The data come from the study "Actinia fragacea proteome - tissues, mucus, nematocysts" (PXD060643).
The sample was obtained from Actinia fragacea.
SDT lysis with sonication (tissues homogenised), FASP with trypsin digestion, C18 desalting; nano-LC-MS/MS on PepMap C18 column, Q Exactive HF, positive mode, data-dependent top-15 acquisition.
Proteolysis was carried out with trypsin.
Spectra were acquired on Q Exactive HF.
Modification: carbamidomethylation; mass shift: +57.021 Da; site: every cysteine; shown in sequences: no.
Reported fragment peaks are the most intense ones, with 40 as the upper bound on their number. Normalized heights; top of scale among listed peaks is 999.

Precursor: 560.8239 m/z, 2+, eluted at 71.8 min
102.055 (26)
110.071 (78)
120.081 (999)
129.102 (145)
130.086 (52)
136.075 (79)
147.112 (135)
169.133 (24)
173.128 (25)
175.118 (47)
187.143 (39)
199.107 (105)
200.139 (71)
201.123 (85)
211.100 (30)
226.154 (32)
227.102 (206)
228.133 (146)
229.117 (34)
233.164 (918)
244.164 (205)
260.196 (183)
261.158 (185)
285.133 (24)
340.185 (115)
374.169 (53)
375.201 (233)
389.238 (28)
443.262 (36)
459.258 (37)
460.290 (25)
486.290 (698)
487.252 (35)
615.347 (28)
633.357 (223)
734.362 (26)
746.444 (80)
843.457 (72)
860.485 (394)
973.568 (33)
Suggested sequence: FINLFPEIK
Match confidence: 99%
Share of listed intensity explained: 85%
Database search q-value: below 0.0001
Order not shown by the fragments: none
Peaks accounted for:
120.081,imm. F
233.164,a2
486.290,y4
860.485,y7
375.201,b3
633.357,y5
227.102,PE internal
261.158,b2
260.196,y2
228.133,IN internal
129.102,y1-18
147.112,y1
340.185,PEI internal
199.107,PE-28 internal
746.444,y6
200.139,IN-28 internal
374.169,FPE internal
130.086,y1-17
487.252,LFPE internal
973.568,y8
615.347,y5-18
389.238,y3
102.055,imm. E